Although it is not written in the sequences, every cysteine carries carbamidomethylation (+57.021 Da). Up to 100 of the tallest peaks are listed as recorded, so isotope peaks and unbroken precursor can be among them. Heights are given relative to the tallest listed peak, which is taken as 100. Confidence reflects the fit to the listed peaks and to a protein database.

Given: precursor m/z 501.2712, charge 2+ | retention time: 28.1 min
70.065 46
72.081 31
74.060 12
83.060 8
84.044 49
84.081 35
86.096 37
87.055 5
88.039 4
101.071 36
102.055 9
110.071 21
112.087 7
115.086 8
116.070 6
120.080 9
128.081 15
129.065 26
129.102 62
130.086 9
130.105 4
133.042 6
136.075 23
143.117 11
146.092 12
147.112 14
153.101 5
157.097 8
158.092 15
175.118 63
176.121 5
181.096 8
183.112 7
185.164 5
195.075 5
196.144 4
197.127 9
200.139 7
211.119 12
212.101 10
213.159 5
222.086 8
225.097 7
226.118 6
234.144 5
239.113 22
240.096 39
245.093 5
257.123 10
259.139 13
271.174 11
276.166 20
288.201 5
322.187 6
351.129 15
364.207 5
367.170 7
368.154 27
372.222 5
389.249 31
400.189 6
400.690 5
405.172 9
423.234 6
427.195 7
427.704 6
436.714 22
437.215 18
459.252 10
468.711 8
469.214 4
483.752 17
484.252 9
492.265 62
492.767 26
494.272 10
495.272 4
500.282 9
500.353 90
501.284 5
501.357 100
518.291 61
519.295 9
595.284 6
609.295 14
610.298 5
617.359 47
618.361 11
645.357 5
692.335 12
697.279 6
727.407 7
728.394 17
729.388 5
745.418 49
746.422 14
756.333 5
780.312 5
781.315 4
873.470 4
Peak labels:
ion	m/z
y1	175.118
y2	276.166
y3	389.249
y4	518.291
y5	617.359
y6	745.418
y7	873.470
b2	257.123
y1-NH3	158.092
y2-NH3	259.139
y3-NH3	372.222
y4-H2O	500.282
y6-H2O	727.407
y6-NH3	728.394
y6-H2O++	364.207
b2-H2O	239.113
b2-NH3	240.096
b3-H2O	367.170
b3-NH3	368.154
b5-H2O	595.284
a1	101.071
p-H2O++	492.265
imm(V)	72.081
imm(T)	74.060
imm(E-H2O)	84.044
imm(L/I)	86.096
imm(E)	102.055
imm(R-NH3)	112.087
y1 iso1	176.121
p-H2O++ iso1	492.767
y4-H2O iso1	501.284
y4 iso1	519.295
y5 iso1	618.361
y6 iso1	746.422
Best match: QQQVELTR
Confidence in the match: 99%
Not ruled out: none close
Modifications: none
Chemical formula: C41H72N14O15
Precursor mass error: -2.3 ppm
Explained intensity: 47%
Backbone bonds with an ion: 7 of 7
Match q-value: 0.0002
Source protein: CCKAR (MEDL_63944, A0A8S3VFB1)
Protein positions: 226-233
Taxon: Mytilus edulis
Observed mass: 1000.528 Da
Residues whose order the peaks leave open: none

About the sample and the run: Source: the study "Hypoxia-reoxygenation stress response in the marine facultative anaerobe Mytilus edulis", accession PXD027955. In terms of species, the sample is from Mytilus edulis. Conditions of this sample: material: digestive gland mitochondria; extract: phosphoprotein enrichment; treatment: hypoxia-reoxygenation (10 min anoxia, 15 min reoxygenation). Enzyme: trypsin. Data were collected on Q Exactive.